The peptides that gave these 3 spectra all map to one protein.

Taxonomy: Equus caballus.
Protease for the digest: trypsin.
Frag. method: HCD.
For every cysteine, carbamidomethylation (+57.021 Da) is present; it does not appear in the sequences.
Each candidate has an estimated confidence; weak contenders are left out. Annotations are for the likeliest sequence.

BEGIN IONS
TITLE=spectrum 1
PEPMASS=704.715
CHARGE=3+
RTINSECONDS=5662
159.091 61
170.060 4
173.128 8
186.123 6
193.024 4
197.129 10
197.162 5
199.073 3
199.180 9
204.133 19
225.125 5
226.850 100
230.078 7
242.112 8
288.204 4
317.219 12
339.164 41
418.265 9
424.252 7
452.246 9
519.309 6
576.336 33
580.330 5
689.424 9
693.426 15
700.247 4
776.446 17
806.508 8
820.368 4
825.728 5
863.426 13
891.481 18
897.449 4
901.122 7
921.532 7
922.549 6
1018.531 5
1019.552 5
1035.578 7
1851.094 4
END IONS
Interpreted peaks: {"204.133": "y2 +GK", "317.219": "y3 +L", "418.265": "y4 +T", "519.309": "y5 +T", "576.336": "y6 +G", "689.424": "y7 +L", "776.446": "y8 +S", "891.481": "y9 +D", "225.125": "b2 +(pyro)-QL", "339.164": "b3 +N", "452.246": "b4 +L", "693.426": "b6 +KL", "806.508": "b7 +L", "921.532": "b8 +D", "1035.578": "b9 +N", "186.123": "y2-H2O", "1018.531": "b9-NH3", "197.129": "a2", "424.252": "a4", "159.091": "imm(W)"}
Match: (pyro)-QLNLKLLDNWDSLGTTLGK
Probability: 0.99

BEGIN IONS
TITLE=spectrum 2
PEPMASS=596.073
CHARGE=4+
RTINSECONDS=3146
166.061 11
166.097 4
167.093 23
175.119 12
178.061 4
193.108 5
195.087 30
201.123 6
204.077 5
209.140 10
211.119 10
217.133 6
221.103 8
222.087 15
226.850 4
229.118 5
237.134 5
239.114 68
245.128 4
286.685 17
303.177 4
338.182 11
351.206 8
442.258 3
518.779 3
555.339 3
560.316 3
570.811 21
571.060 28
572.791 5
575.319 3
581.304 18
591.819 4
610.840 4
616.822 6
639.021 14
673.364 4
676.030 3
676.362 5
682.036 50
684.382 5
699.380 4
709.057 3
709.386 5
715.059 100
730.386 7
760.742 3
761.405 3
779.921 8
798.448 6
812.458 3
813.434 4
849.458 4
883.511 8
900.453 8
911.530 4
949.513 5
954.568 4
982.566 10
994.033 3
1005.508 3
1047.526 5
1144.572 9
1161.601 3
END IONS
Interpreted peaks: {"175.119": "y1 +R", "303.177": "y2 +Q", "286.685": "y4^2 +LR", "351.206": "y5^2 +E", "1161.601": "y9", "581.304": "y9^2", "616.822": "y10^2 +A", "673.364": "y11^2 +L", "730.386": "y12^2 +N", "779.921": "y13^2 +V", "639.021": "y16^3 +SLR", "682.036": "y17^3 +E", "715.059": "y18^3 +V", "760.742": "y19^3 +H", "570.811": "y19^4", "239.114": "b2 +TH", "338.182": "b3 +V", "518.779": "b9^2", "575.319": "b10^2 +L", "610.840": "b11^2 +A", "555.339": "y4-NH3", "684.382": "y5-NH3", "900.453": "y7-NH3", "1047.526": "y8-NH3", "1144.572": "y9-NH3", "572.791": "y9-NH3^2", "849.458": "y14-NH3^2", "949.513": "y16-NH3^2", "221.103": "b2-H2O", "211.119": "a2", "591.819": "prec-NH3^4", "201.123": "int. SL", "209.140": "int. HV-CO", "217.133": "int. PF-CO", "229.118": "int. VE", "237.134": "int. HV", "245.128": "int. PF", "571.060": "y19^4 iso1"}
Match: THVESLRVNLAPFSEELRQR
Probability: 0.99

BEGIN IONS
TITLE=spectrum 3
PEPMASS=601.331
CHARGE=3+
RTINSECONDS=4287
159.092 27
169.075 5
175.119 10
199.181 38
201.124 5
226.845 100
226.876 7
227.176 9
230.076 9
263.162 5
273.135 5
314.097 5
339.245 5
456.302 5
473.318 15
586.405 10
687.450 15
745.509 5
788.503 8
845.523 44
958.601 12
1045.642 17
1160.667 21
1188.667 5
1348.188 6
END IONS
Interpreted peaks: {"175.119": "y1 +R", "473.318": "y4 +GKL", "586.405": "y5 +L", "687.450": "y6 +T", "788.503": "y7 +T", "845.523": "y8 +G", "958.601": "y9 +L", "1045.642": "y10 +S", "1160.667": "y11 +D", "227.176": "b2 +LL", "199.181": "a2", "201.124": "int. SL", "230.076": "int. DN", "159.092": "imm(W)"}
Match: LLDNWDSLGTTLGKLR
Probability: 0.99

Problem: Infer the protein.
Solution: Apolipoprotein A-I (APOA1, A0A9L0RR06).

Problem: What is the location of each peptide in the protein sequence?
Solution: QLNLKLLDNWDSLGTTLGK (64-82), LLDNWDSLGTTLGKLR (69-84), THVESLRVNLAPFSEELRQR (162-181).

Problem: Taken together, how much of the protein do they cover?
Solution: 16% of the sequence (41 out of 251 residues).